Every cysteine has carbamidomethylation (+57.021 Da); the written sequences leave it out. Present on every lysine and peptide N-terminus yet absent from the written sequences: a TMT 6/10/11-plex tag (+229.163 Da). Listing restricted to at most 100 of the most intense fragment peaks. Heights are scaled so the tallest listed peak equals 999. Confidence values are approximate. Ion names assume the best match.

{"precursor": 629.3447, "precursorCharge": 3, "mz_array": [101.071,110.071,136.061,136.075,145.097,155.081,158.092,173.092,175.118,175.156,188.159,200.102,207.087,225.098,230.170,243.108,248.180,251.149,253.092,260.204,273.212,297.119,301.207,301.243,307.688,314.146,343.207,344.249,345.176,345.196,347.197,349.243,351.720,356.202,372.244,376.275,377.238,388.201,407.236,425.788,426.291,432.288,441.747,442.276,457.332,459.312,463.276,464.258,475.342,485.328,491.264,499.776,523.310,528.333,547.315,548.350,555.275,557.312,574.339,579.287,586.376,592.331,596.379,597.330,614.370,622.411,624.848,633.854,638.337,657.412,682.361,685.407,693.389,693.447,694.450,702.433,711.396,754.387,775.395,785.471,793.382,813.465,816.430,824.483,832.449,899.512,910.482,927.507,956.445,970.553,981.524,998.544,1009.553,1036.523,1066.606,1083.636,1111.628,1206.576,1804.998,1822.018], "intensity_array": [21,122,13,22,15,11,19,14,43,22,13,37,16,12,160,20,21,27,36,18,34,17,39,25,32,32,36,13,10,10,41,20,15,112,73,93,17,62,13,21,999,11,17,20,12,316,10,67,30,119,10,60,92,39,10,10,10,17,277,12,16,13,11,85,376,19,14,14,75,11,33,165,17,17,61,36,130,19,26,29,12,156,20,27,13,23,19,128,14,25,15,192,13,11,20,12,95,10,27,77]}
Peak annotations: 376.275 y1 +K | 523.310 y2 +M[Oxidation] | 638.337 y3 +N[Deamidated] | 775.395 y4 +H | 388.201 y4^2 | 301.207 b1 +A | 372.244 b2 +A | 485.328 b3 +L | 614.370 b4 +E | 685.407 b5 +A | 813.465 b6 +Q | 927.507 b7 +N | 998.544 b8 +A | 1111.628 b9 +L | 624.848 b10^2 +H | 682.361 b11^2 +N[Deamidated] | 459.312 y2-CH4SO | 574.339 y3-CH4SO | 711.396 y4-CH4SO | 356.202 y4-CH4SO^2 | 824.483 y5-CH4SO | 910.482 b7-NH3 | 981.524 b8-NH3 | 273.212 a1 | 344.249 a2 | 457.332 a3 | 586.376 a4 | 657.412 a5 | 785.471 a6 | 899.512 a7 | 970.553 a8 | 1083.636 a9 | 314.146 int AQN | 101.071 Imm-Q | 110.071 Imm-H | 230.170 whole tag
Peptide call: AALEAQNALHN[Deamidated]M[Oxidation]K - secure, 99%
Mods: deamidation on N11 and oxidation on M12; Chemical formula: C75[13C]8H138N20[15N]2O25S; Calculated mass: 1885.0133 Da; Matched intensity: 56%; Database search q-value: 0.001; Protein match: CUGBP Elav-like family member 1 (Celf1, P28659); Location: 71-83; Order not fixed by the main ion series: none

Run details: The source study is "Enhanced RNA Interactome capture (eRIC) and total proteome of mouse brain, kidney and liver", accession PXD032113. Organism of origin: Mus musculus. Experimental condition: strain: C57BL/6J; genotype: wild type. Digestion: trypsin. MS instrument: Orbitrap Fusion Lumos.